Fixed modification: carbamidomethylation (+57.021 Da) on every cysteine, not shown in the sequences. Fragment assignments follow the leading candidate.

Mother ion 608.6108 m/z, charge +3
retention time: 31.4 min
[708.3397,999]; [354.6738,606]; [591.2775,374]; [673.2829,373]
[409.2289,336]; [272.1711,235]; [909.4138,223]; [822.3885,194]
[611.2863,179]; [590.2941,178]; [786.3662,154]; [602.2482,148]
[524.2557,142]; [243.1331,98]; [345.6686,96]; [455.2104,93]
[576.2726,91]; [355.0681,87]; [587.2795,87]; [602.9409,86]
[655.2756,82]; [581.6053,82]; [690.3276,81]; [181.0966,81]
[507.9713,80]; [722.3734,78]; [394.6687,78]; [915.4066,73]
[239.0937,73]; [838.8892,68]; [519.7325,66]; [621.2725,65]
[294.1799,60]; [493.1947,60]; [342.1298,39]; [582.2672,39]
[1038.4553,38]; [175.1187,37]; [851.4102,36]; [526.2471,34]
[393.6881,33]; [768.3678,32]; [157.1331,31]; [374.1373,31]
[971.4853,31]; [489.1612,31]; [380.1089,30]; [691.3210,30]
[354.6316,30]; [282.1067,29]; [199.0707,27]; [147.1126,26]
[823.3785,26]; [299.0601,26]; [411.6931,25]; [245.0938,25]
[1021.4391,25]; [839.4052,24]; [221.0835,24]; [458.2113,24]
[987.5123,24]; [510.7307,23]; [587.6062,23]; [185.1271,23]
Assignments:
708.3397,y6+
354.6738,y6++
673.2829,b6+
409.2289,y3+
272.1711,y2+
909.4138,y8+
822.3885,y7+
611.2863,y5+
786.3662,b7+
602.2482,b5+
524.2557,y4+
243.1331,int. LE
345.6686,y6-H2O++
455.2104,y8++
576.2726,y10++
587.2795,precursor-CH4SO+++
602.9409,precursor-NH3+++
655.2756,b6-H2O+
690.3276,y6-H2O+
181.0966,b2-CH4SO+
722.3734,b7-CH4SO+
915.4066,b8+
838.8892,y15++
519.7325,y9++
342.1298,int. PED
1038.4553,y9+
175.1187,y1+
851.4102,b8-CH4SO+
526.2471,int. PEDLA
157.1331,int. LA-CO
374.1373,b3+
489.1612,b4+
411.6931,y7++
245.0938,b2+
1021.4391,y9-NH3+
510.7307,y9-H2O++
185.1271,int. LA
Top candidate: M(ox)PEDLALESNPSDHPR
ID confidence: near certain
Other contenders: none
Precursor error: -2.7 ppm | Backbone bonds with an ion: 15 of 15 | Protein: Cyclin-Y-like protein 1 (CCNYL1, Q8N7R7) | Protein positions: 71-86 | Measured neutral mass: 1822.811 Da | Residues whose order the peaks leave open: none

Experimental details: The sample under study is from Homo sapiens. Fragmented by HCD.